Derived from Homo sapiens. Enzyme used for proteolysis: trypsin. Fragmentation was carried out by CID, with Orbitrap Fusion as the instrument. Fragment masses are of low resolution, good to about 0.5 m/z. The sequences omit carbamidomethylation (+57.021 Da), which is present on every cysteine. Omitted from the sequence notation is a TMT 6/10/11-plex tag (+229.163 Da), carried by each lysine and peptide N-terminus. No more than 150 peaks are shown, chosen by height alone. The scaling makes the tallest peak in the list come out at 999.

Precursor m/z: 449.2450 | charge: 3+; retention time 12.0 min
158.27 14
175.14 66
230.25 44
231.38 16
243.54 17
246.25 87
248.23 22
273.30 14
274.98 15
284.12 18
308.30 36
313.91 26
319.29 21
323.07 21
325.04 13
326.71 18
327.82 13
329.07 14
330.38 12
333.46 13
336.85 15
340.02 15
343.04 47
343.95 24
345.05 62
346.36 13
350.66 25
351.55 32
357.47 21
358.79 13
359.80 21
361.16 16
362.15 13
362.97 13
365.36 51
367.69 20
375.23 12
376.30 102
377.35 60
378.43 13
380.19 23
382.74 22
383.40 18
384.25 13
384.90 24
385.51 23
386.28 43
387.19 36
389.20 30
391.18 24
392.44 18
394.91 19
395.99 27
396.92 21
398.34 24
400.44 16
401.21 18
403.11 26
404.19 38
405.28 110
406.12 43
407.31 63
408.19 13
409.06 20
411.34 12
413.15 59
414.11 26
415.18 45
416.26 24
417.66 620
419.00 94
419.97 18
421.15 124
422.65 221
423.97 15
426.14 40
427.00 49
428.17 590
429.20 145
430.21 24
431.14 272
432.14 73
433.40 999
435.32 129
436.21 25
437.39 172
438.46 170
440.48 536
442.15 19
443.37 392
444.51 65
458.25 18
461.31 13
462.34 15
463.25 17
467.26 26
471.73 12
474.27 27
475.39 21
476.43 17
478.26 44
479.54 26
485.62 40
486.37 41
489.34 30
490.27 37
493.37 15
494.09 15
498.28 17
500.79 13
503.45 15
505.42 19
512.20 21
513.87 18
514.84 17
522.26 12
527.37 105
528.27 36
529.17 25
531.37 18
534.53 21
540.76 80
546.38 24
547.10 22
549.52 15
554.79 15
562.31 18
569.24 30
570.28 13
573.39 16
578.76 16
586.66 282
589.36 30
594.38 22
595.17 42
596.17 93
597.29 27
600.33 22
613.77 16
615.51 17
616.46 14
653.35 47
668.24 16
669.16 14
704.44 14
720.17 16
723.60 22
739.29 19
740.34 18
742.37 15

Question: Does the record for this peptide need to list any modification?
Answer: No, none.

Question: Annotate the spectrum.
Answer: 175.14 is y1 +R, 389.20 is y3 +VD, 600.33 is y5 +NP, 386.28 is b1 +R, 586.66 is b8(2+), 431.14 is y7(2+) or b5(2+), 443.37 is p-H2O(3+)

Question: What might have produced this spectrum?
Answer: RVCTNPVDR
Estimated probability: 0.95

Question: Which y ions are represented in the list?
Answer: y1, y3 and y5.

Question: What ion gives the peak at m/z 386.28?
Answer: m/z 386.28 is due to b1, that is, the first residue (R), charge 1+.

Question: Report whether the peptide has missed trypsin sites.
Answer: Yes, 1: after R1.